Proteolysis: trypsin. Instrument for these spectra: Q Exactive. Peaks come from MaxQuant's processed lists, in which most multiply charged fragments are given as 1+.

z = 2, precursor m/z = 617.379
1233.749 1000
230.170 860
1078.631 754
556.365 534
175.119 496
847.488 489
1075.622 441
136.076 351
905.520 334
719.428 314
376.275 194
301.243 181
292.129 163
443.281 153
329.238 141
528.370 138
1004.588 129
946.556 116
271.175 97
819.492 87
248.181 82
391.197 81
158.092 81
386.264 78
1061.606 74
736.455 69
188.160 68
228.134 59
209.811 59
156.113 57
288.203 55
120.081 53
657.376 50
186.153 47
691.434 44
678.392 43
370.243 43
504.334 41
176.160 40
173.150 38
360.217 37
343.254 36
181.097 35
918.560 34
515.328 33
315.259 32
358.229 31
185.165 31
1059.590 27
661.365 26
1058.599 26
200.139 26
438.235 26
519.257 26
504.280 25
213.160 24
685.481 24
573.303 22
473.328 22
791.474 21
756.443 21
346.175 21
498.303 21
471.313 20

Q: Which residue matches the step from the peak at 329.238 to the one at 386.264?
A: The gap comes to 57.026. The residue that fits is glycine (G), residue mass 57.021.

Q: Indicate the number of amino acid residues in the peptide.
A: Residue count: 9.

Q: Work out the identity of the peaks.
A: {"y1": 175.119, "y2": 288.203, "y4": 515.328, "y5": 678.392, "y6": 791.474, "y8": 905.520, "b1": 329.238, "b2": 386.264, "b3": 443.281, "b4": 556.365, "b5": 719.428, "b6": 847.488, "b7": 946.556, "y1-NH3": 158.092, "y2-NH3": 271.175, "y3-NH3": 370.243, "y4-NH3": 498.303, "y5-NH3": 661.365, "a1": 301.243, "a4": 528.370, "a5": 691.434, "a6": 819.492, "a7": 918.560, "precursor": 1233.749, "internal-VI-CO": 185.165, "internal-QV-CO": 200.139, "internal-VI": 213.160, "internal-QV": 228.134, "internal-YQ": 292.129, "internal-YQV": 391.197, "internal-IYQV": 504.280, "Y immonium": 136.076, "whole tag": 230.170}

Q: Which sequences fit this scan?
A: [+229.1629]-VGGIYQVIR (firm, 99%)